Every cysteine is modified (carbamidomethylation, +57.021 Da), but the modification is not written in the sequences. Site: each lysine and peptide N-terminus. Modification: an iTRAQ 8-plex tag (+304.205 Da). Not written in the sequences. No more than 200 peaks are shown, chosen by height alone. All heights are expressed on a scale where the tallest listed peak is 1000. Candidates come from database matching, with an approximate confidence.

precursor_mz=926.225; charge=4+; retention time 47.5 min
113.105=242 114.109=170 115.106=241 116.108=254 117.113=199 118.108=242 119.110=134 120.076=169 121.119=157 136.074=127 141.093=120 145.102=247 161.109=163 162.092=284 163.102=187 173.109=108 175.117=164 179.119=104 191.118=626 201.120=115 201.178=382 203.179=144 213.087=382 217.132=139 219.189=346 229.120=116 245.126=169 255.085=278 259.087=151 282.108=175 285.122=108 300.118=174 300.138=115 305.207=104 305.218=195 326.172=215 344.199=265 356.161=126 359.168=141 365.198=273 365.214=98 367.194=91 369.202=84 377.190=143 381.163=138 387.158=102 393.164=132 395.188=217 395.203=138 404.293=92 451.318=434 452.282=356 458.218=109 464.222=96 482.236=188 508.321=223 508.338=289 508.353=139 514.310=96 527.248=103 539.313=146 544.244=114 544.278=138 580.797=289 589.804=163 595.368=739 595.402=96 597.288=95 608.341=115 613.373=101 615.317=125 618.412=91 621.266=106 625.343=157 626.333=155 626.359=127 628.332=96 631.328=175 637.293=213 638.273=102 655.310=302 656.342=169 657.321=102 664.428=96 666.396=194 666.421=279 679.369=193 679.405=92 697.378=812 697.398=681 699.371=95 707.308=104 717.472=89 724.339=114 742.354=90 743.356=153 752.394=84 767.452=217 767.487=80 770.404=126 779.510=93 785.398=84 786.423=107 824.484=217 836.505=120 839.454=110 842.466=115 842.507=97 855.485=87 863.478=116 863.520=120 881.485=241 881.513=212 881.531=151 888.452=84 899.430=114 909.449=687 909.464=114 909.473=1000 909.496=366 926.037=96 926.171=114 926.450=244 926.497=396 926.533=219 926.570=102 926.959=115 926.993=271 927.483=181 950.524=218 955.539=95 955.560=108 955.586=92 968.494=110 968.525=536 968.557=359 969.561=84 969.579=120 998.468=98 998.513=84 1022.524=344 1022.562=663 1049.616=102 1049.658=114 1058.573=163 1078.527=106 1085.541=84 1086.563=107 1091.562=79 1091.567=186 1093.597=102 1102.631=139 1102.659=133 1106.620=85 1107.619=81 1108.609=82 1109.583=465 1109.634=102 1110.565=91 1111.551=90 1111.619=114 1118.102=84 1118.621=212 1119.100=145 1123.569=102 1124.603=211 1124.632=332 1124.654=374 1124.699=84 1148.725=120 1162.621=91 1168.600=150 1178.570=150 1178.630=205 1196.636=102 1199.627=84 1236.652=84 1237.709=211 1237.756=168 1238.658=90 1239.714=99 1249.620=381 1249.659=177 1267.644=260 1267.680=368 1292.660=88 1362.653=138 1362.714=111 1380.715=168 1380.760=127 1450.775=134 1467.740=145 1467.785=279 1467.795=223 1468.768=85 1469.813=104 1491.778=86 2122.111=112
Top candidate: FSSAPDLSSALSPDSLNQPFVIGVSGGTASGK
Certainty: 0.99
Molecular formula: C149[13C]14H261N41[15N]2O54 | Theoretical neutral mass: 3700.9409 Da | Bonds covered: 22 of 31 | Measured neutral mass: 3700.871 Da | Order not fixed by the main ion series: P5-D6, P13-S15, L16-V21, G23-V24
Peak labels:
tag reporter	113.105
tag reporter	114.109
tag reporter	115.106
tag reporter	116.108
tag reporter	117.113
tag reporter	118.108
tag reporter	119.110
tag reporter	121.119
internal SPD-H2O	282.108
internal SPD	300.118
internal PDL	326.172
internal PFV	344.199
y1	451.318
b1	452.282
y2	508.338
internal PDSLN	527.248
b2	539.313
y3	595.368
b3-H2O	608.341
internal PFVIGV	613.373
b3	626.333
internal PDSLNQ	655.310
y4	666.421
b4-H2O	679.369
b4	697.378
y5	767.452
y6	824.484
y7-H2O	863.478
y7	881.513
b6	909.473
y8-H2O	950.524
y8	968.525
y17^2	968.557
b7	1022.562
b8-H2O	1091.567
y10-H2O	1106.620
y10-H2O iso1	1107.619
b8	1109.583
y20^2	1118.102
y10	1124.632
b9	1196.636
y11	1237.709
b10-H2O	1249.620
b10	1267.644
b11-H2O	1362.714
b11	1380.715
b12	1467.785

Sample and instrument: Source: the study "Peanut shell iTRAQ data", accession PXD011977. Sample: Arachis hypogaea. Sample conditions: run type: fraction series; material: shell; extract: high-pH reversed-phase peptide fraction; itraq channels: mixed treatment conditions. The proteins underwent trypsin digestion. Analysis was carried out on TripleTOF 5600.